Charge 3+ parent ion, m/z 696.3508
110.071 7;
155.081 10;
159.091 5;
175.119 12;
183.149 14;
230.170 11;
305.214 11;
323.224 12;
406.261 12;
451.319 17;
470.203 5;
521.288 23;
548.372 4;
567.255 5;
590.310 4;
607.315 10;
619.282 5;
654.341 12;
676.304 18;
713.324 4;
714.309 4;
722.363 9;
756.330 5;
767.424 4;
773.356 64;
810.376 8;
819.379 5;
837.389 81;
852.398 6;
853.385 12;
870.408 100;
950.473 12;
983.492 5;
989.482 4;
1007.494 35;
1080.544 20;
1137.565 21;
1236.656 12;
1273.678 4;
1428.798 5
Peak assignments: internal-GP = 155.081 | Imm-W = 159.091 | y1 = 175.119 | tag ion = 305.214 | b1 = 406.261 | internal-PGWE = 470.203 | b2 = 521.288 | internal-PPGWE = 567.255 | b3-18 = 590.310 | y4 = 619.282 | y5 = 676.304 | b4 = 722.363 | y6-17 = 756.330 | y6 = 773.356 | b5-18 = 819.379 | b5 = 837.389 | y7-18 = 852.398 | y7-17 = 853.385 | y7 = 870.408 | b6 = 950.473 | y8 = 983.492 | b7-18 = 989.482 | b7 = 1007.494 | y9 = 1080.544 | y10 = 1137.565
First choice: [+304.2071]-TDSNDLGPLPPGWEER
Confidence: 99%
Close rivals: none close
Molecular formula: C85[13C]7H140N22[15N]2O31
Theoretical neutral mass: 2086.0292 Da
Mass error: +0.7 ppm
Precursor neutral mass: 2086.031 Da
Residues the ladder does not order: S3-N4, W13-E15

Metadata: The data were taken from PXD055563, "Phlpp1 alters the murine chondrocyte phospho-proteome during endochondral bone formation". Organism(s): Mus musculus. Experimental condition: material: chondrocytes; extract: total protein (unenriched); fraction: 02. Cleavage enzyme: trypsin. Spectra from Orbitrap Fusion Lumos.